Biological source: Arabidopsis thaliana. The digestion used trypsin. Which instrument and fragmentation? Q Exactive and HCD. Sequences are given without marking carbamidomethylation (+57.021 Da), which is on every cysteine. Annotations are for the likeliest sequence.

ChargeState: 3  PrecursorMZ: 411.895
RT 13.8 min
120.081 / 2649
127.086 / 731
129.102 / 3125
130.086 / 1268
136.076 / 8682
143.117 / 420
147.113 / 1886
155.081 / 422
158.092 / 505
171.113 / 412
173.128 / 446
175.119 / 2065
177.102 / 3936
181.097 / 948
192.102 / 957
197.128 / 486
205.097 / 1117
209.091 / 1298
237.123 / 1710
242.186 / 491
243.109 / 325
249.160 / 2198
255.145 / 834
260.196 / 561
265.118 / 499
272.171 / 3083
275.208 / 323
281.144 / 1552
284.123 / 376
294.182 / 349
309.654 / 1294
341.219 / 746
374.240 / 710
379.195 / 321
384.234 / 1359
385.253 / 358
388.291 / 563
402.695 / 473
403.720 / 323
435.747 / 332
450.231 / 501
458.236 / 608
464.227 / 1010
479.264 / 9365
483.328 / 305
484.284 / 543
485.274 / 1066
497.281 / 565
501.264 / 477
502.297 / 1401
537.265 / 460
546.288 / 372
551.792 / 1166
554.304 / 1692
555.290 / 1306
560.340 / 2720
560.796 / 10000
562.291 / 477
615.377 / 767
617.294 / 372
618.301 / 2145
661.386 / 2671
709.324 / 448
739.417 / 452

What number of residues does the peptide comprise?
Length: 10 residues.

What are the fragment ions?
* 136.076 = immonium Y
* 158.092 = y1-NH3+
* 175.119 = y1+
* 249.160 = a2+
* 255.145 = y2-NH3+
* 272.171 = y2+
* 385.253 = y3+
* 435.747 = y7++
* 479.264 = y8++
* 551.792 = y9-H2O++
* 560.796 = y9++
* 739.417 = y6-NH3+

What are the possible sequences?
* IYSNSQRIPR	0.99